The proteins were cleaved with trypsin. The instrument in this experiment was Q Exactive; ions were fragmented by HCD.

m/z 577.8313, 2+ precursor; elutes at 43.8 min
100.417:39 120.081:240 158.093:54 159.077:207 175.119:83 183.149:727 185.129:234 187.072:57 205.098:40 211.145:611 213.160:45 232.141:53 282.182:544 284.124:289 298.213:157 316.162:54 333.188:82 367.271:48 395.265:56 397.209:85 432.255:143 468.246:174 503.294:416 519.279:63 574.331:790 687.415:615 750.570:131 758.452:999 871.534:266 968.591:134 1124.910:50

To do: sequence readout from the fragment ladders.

Converting the precursor at m/z 577.8313 (2+) to neutral mass gives 1153.648 Da.

Reading the y ions from the C-terminus, with water plus a proton (19.018) as the start:
y1 175.119: +156.101 = R
y2 232.141: +57.022 = G
y3 333.188: +101.047 = T
y4 432.255: +99.067 = V
y5 503.294: +71.039 = A
y6 574.331: +71.037 = A
y7 687.415: +113.084 = L/I
y8 758.452: +71.037 = A
y9 871.534: +113.082 = L/I
y10 968.591: +97.057 = P
MH+ - last y ion: 186.06 = a gap (could be W, or A + D, or E + G, in either order)

b series, read from the N-terminus, starting from a proton (1.007):
b ion 187.072: +186.065 = a gap (could be W, or A + D, or E + G, in either order)
b ion 284.124: +97.052 = P
b ion 397.209: +113.085 = L/I
b ion 468.246: +71.037 = A

Combined: <186.065>PLALAAVTGR. These steps give only the mass of each gap. Leu and Ile weigh the same, so both are written L.

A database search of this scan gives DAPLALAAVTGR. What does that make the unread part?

186.065: DA, 186.064 by calculation
Total: 1153.646 Da calculated, 1153.648 Da from the precursor.

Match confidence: 0.99
Ions assigned:
y1	175.119
y2	232.141
y3	333.188
y4	432.255
y5	503.294
y6	574.331
y7	687.415
y8	758.452
y9	871.534
y10	968.591
b2	187.072
b3	284.124
b4	397.209
b5	468.246
y1-NH3	158.093
y3-NH3	316.162
a2	159.077
PL-CO internal	183.149
LA internal	185.129
PL internal	211.145
APL internal	282.182
LAL internal	298.213
PLAL internal	395.265